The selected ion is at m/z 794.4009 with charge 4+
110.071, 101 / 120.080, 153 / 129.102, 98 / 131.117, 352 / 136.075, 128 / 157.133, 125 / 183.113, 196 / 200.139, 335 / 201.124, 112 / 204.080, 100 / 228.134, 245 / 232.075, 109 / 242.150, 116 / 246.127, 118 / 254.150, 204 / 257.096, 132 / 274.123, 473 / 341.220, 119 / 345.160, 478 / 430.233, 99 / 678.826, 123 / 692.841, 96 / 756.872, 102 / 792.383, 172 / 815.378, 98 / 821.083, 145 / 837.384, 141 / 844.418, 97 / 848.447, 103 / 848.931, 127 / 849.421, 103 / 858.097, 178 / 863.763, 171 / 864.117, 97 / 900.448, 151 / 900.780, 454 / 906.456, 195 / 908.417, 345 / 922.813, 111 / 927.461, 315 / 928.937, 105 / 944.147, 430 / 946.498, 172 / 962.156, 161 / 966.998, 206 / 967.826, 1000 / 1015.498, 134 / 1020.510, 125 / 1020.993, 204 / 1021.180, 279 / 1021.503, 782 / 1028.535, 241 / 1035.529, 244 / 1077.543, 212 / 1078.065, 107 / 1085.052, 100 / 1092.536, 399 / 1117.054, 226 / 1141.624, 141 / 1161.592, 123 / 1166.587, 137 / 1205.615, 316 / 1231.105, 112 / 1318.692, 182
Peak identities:
110.07 → imm. H
129.10 → y1-H2O
136.08 → imm. Y
200.14 → VQ-CO internal
204.08 → C(cam)A-CO internal
228.13 → VQ internal
232.08 → C(cam)A internal
242.15 → LQ internal
246.13 → a2
274.12 → b2
341.22 → VQI internal
345.16 → b3
815.38 → b13^2
821.08 → y20^3
837.38 → y6
844.42 → y7-CH4SO
863.76 → y21^3
906.46 → y22^3
908.42 → y7
928.94 → b15^2
944.15 → y23^3
967.00 → y16^2
967.83 → y24^3
1021.18 → y25^3
1021.50 → y8
1028.54 → y9-CH4SO
1035.53 → y17^2
1077.54 → b18^2
1092.54 → y9
1117.05 → y18^2
1141.62 → y10-CH4SO
1166.59 → y19^2
1205.62 → y10
1231.11 → y20^2
1318.69 → y11
Possible peptides:
* LC(cam)ALQQEVYHC(cam)VQVQILALAEEM(ox)REK (secure)
Mods: carbamidomethylation on C2, carbamidomethylation on C11 and oxidation on M23
Formula: C136H224N38O43S3
Calculated monoisotopic mass: 3173.5672 Da
Mass error: +2.3 ppm
Cleavages seen: 17 of 25
From protein: Transmembrane protein (TGME49_259040, S8GLI1)
Protein's organism: Toxoplasma gondii
Precursor neutral mass: 3173.574 Da
Residues whose order the peaks leave open: C11-Q13, V14-Q15, E21-K26

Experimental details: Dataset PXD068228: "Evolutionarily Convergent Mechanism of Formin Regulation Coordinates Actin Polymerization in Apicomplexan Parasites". The sample is from Toxoplasma gondii ME49. Sample conditions: strain: ME49; extract: in-gel tryptic digest. Protein digestion was performed with trypsin. Acquisition was done on Orbitrap Eclipse.